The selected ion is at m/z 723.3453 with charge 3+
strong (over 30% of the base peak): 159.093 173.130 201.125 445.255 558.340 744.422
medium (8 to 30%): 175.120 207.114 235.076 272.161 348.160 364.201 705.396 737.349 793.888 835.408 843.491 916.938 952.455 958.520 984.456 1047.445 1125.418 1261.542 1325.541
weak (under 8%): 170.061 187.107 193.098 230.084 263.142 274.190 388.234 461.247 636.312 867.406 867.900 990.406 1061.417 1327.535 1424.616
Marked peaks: 175.12 = y1 +R | 274.19 = y2 +V | 388.23 = y3 +N | 445.26 = y4 +G | 558.34 = y5 +L | 744.42 = y6 +W | 843.49 = y7 +V | 958.52 = y8 +D | 737.35 = y13++ | 793.89 = y14++ +L | 867.41 = y15++ +M[Oxidation] | 984.46 = y17++ +AY | 201.13 = b2 +SL | 272.16 = b3 +A | 1047.45 = b10 | 1325.54 = b12 +YD | 1424.62 = b13 +V | 364.20 = y6-NH3++ | 835.41 = y15-CH4SO++ | 952.46 = y17-CH4SO++ | 1261.54 = b12-CH4SO | 173.13 = a2 | 348.16 = int M[Oxidation]LS | 159.09 = immonium W | 867.90 = y15++ 13C
Rank 1: SLAYM[Oxidation]LSDAGYDVWLGNVR plus a sodium ion in place of a proton (+21.982 Da), site not determined
Probability: 90%
Protein match: Egg-specific protein (693022, Q17219); Organism: Bombyx mori

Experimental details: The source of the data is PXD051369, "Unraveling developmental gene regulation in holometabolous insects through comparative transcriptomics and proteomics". Sample organism: Bombyx mori. Sample conditions: material: whole animal; time: egg, freshly laid (white); stage: egg. Digest: trypsin. For these measurements the instrument was Orbitrap Exploris 480 and fragmentation was done by HCD.